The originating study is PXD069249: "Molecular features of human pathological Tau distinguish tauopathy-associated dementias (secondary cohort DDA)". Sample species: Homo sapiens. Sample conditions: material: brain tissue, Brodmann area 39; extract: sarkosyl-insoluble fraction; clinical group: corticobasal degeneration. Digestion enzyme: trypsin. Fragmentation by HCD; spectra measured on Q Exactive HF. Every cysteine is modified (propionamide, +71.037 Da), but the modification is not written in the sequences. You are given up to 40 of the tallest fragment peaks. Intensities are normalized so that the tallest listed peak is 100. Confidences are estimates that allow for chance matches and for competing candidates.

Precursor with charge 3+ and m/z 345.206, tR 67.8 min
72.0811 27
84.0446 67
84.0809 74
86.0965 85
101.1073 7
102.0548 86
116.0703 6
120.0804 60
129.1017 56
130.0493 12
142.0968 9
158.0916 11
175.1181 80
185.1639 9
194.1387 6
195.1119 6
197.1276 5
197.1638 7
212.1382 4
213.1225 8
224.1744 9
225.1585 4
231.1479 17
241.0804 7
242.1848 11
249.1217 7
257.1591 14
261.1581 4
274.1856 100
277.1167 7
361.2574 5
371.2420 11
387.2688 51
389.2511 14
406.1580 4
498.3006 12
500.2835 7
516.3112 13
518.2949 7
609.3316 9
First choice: KLFEELVR
Confidence: confident, 99%
Alternative assignments: none
Elemental formula: C48H80N12O13 | Theoretical neutral mass: 1032.5968 Da | Explained intensity: 83% | From protein: Isoform M1 of Pyruvate kinase PKM (PKM, P14618-2) | Species: Homo sapiens | Measured neutral mass: 1032.596 Da
Labelled peaks: 175.1181 (y1); 274.1856 (y2); 387.2688 (y3); 194.1387 (y3^2); 516.3112 (y4); 242.1848 (b2); 389.2511 (b3); 518.2949 (b4); 158.0916 (y1-17); 257.1591 (y2-17); 498.3006 (y4-18); 224.1744 (b2-18); 225.1585 (b2-17); 371.2420 (b3-18); 500.2835 (b4-18); 101.1073 (a1); 361.2574 (a3); 249.1217 (internal FE-28); 261.1581 (internal LF); 277.1167 (internal FE); 406.1580 (internal FEE); 72.0811 (imm(V)); 84.0446 (imm(E-18)); 84.0809 (imm(K-17)); 86.0965 (imm(L/I)); 102.0548 (imm(E)); 120.0804 (imm(F))